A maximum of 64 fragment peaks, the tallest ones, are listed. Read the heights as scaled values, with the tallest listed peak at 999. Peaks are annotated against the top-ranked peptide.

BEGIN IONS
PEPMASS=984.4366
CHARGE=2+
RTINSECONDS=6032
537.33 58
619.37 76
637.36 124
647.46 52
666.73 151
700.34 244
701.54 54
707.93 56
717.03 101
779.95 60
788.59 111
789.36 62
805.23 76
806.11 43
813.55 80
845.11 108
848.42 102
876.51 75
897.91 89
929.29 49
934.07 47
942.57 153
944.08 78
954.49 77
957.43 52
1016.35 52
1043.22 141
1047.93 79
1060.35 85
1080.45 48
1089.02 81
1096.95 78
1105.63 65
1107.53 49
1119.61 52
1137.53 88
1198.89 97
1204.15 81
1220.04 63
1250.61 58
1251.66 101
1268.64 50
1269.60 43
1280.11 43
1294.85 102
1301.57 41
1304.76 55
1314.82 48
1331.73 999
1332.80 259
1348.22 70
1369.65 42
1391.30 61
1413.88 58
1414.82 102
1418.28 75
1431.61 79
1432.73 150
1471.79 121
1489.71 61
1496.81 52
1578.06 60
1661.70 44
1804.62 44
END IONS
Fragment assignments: 537.33 = y4, 700.34 = y5 +Y, 813.55 = y6 +I, 942.57 = y7 +E, 1105.63 = y8 +Y, 1331.73 = y10 +PE, 666.73 = y10 2+, 1432.73 = y11 +T, 717.03 = y11 2+, 1489.71 = y12 +G, 637.36 = b6, 1268.64 = b11, 1431.61 = b12 +Y, 1414.82 = y11-H2O, 1471.79 = y12-H2O, 619.37 = b6-H2O, 1137.53 = b10-H2O, 1250.61 = b11-H2O, 1661.70 = b14-H2O, 701.54 = y5 isotope, 1269.60 = b11 isotope, 1332.80 = y10 isotope
Possible identities:
1. DFESGTPEYEIYTFNR	confident
Modified residues: none
Molecular formula: C89H122N20O31
Explained intensity: 52%
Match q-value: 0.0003
From protein: ArNOG04375 family protein (HVO_0421, D4GRW2)
Protein positions: 425-440
Neutral mass: 1966.859 Da
Order taken from the database: D1-S4, P7-E8, T13-R16

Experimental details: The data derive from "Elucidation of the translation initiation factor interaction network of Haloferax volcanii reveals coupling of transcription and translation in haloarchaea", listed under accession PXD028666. Material from Haloferax volcanii was analysed. Digestion protease: trypsin. Measured on LTQ Orbitrap Velos (CID). MS2 resolution: low (0.5 m/z tolerance).